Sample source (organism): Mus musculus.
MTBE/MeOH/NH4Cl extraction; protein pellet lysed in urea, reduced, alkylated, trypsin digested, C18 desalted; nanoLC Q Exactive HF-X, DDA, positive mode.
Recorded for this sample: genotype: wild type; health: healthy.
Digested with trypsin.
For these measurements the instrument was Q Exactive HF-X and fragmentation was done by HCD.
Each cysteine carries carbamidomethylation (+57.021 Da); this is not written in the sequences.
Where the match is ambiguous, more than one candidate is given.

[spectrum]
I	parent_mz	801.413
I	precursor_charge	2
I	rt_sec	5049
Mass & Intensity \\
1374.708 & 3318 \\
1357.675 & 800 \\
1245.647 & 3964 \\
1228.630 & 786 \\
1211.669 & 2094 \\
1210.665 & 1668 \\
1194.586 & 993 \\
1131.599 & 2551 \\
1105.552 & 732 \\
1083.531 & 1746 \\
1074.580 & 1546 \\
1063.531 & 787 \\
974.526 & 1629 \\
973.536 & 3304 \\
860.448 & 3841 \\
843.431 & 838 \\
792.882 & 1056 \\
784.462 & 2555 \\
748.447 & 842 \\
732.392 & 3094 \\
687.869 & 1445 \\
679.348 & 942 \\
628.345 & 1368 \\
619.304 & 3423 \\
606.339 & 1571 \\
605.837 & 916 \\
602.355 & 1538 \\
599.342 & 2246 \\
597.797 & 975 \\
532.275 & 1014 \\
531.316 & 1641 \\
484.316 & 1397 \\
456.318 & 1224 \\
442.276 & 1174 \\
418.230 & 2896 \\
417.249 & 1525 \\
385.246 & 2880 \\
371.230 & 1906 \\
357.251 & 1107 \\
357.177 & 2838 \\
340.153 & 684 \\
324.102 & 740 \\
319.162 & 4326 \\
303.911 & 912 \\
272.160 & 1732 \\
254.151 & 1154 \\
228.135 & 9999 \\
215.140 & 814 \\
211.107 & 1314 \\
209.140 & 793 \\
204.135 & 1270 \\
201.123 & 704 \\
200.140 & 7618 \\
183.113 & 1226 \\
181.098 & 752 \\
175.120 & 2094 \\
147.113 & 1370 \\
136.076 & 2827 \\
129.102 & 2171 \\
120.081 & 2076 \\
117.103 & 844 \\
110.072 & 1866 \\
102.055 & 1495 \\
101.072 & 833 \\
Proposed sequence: NLENGTLQLSDLER
Chance of being right: 99%
Monoisotopic mass: 1600.8057 Da; Intensity explained: 49%; From protein: Serine/threonine-protein kinase 24 (Stk24, Q99KH8); Organism: Mus musculus; Precursor neutral mass: 1600.811 Da; Residues the ladder does not order: N1-L2, L12-E13
Assigned peaks: 101.07 immonium Q, 102.06 immonium E, 175.12 y1, 183.11 internal LS-H2O, 200.14 a2, 201.12 internal LS, 211.11 b2-NH3, 215.14 internal TL, 228.14 b2, 254.15 internal GTL-H2O, 272.16 internal GTL, 340.15 b3-NH3, 357.18 b3, 417.25 y3, 532.28 y4, 619.30 y5, 732.39 y6, 843.43 y7-NH3, 860.45 y7, 973.54 y8, 1074.58 y9, 1131.60 y10, 1228.63 y11-NH3, 1245.65 y11, 1357.68 y12-NH3